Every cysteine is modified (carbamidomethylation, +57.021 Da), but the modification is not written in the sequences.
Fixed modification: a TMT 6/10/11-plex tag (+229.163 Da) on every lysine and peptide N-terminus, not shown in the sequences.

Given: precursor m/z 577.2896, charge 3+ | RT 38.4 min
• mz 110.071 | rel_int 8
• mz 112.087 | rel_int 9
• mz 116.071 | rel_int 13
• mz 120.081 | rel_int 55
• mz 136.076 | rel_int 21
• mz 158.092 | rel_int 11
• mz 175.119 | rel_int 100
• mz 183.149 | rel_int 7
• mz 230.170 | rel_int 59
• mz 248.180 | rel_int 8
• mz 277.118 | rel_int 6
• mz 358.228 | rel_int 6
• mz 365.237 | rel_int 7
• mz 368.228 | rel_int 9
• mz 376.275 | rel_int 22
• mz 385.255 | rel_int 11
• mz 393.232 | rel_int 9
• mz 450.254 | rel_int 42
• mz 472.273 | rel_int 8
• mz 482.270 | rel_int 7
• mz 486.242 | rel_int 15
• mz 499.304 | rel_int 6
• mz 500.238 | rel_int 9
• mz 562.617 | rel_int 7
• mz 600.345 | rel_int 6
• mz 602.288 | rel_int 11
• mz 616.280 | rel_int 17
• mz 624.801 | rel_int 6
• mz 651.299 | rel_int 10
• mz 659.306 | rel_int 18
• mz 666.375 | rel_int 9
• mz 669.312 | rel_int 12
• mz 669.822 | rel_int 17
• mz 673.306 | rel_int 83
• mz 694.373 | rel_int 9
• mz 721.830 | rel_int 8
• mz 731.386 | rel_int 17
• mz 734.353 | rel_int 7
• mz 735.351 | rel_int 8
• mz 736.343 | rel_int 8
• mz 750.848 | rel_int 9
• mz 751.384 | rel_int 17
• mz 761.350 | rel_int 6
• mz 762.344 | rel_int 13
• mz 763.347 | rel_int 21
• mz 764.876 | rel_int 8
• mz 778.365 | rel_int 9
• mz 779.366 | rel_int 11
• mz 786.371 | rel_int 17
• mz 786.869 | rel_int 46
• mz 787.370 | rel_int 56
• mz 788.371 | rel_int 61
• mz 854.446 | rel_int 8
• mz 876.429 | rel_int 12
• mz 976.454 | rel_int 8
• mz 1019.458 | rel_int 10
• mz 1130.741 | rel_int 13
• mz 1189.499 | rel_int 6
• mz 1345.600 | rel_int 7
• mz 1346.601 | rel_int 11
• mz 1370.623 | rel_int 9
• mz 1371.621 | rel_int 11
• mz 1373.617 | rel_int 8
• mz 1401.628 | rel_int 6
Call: YGPFGPEMTNPLR + a sodium ion in place of a proton (+21.982 Da) (site open)
Estimated probability: 0.90
Protein: Autotaxin (ENPP2, Q13822) | Protein positions: 318-330 | Protein's organism: Homo sapiens
Peak labels: y1+ = 175.119, y3+ = 385.255, y5+ = 600.345, y6+ = 731.386, y12++ = 669.312, b1+ = 393.232, b2+ = 450.254, b4+ = 694.373, b10+ = 1345.600, y1-NH3+ = 158.092, y3-NH3+ = 368.228, y4-NH3+ = 482.270, y9-NH3+ = 1019.458, a1+ = 365.237, a4+ = 666.375, Imm-R-NH3 = 112.087, Imm-F = 120.081, Imm-Y = 136.076, tag ion = 230.170

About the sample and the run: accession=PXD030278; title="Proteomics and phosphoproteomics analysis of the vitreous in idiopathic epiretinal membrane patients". This one is from Homo sapiens. Sample details: material: vitreous humor. The digestion used trypsin. Instrument: Orbitrap Exploris 480, HCD.